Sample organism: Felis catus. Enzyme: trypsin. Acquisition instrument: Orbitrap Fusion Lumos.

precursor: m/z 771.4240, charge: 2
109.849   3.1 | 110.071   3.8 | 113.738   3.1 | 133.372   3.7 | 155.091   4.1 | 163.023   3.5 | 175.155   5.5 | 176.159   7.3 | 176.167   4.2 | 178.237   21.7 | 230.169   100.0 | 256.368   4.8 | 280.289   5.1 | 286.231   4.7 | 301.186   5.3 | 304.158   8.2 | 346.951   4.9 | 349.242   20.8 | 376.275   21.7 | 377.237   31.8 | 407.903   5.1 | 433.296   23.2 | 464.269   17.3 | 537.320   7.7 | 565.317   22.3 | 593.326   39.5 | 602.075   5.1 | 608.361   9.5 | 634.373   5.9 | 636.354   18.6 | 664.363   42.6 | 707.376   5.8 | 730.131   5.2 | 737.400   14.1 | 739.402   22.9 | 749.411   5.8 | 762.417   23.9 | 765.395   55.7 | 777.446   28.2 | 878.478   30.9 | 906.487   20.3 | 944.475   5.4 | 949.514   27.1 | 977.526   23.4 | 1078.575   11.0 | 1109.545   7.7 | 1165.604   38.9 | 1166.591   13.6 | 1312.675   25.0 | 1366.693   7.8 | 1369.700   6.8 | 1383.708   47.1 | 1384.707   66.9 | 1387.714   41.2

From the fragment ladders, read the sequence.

With a charge of 2+, the precursor at m/z 771.4240 amounts to 1540.833 Da as a neutral molecule.

y ions read from the C-terminal end; the starting point is water plus a proton (19.018):
y1 376.275: +357.257 = K(+229.16)
y2 433.296: +57.021 = G
y3 593.326: +160.030 = C(+57.02)
y4 664.363: +71.037 = A
y5 777.446: +113.083 = L/I
y6 906.487: +129.041 = E
y7 977.526: +71.039 = A
y8 1078.575: +101.049 = T
y9 1165.604: +87.029 = S
Spacing between the final y ion and MH+: 376.24 = F with the terminal +229.16

In the b series, reading runs from the N-terminus and begins at a proton (1.007):
b1 377.237: +376.230 = F with the terminal +229.16
b2 464.269: +87.032 = S
b3 565.317: +101.048 = T
b4 636.354: +71.037 = A
b5 765.395: +129.041 = E
b6 878.478: +113.083 = L/I
b7 949.514: +71.036 = A
b8 1109.545: +160.031 = C(+57.02)
Final b -> MH+ less water: 414.29 = a gap that fits G + K(+229.16) (order open)

The match is the peptide [TMT6plex]-FSTAELAC[Carbamidomethyl]GK[TMT6plex]. Its calculated mass is 1540.833 Da. Note that the steps do not separate L from I.

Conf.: 99%
Assigned peaks: {"230.169": "intact tag", "349.242": "a1", "376.275": "y1", "377.237": "b1", "433.296": "y2", "464.269": "b2", "537.320": "a3", "565.317": "b3", "593.326": "y3", "608.361": "a4", "636.354": "b4", "664.363": "y4", "737.400": "a5", "762.417": "prec-18^2+", "765.395": "b5", "777.446": "y5", "878.478": "b6", "906.487": "y6", "949.514": "b7", "977.526": "y7", "1078.575": "y8", "1109.545": "b8", "1165.604": "y9"}